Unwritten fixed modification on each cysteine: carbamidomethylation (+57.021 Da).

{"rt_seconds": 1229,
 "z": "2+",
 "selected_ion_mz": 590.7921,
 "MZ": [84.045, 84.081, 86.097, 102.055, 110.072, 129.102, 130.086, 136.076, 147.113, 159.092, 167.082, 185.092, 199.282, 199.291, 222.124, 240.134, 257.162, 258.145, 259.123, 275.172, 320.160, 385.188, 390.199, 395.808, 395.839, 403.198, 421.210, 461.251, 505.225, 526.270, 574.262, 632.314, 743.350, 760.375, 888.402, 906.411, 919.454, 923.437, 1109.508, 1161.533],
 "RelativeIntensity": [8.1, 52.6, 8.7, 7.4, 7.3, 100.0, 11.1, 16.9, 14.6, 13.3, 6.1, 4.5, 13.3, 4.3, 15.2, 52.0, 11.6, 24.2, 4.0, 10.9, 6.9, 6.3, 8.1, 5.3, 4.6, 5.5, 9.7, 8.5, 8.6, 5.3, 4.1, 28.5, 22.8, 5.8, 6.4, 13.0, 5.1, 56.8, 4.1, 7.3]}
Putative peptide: EKYQGNWQK [secure]
Formula: C53H77N15O16
Theoretical neutral mass: 1179.5673 Da
Mass error: +2.0 ppm
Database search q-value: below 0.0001
Protein: Alpha-1,4 glucan phosphorylase (glgP, A0A0B7H314)
Residues whose order the peaks leave open: G5-N6
Fragment ions: 84.05: imm(E-H2O) | 84.08: imm(K-NH3) | 102.06: a1 | 129.10: y1-H2O | 130.09: y1-NH3 | 136.08: imm(Y) | 147.11: y1 | 159.09: imm(W) | 240.13: b2-H2O | 257.16: y2-H2O | 258.15: b2 | 275.17: y2 | 403.20: b3-H2O | 421.21: b3 | 461.25: y3 | 526.27: y8²⁺ | 632.31: y5 | 743.35: y6-NH3 | 760.38: y6 | 888.40: b7-H2O | 906.41: b7 | 923.44: y7

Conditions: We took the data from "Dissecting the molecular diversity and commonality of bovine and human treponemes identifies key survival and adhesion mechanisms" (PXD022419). Experimental condition: organism: Treponema phagedenis; material: cell pellet. Digestion was done with trypsin. MS used: Q Exactive.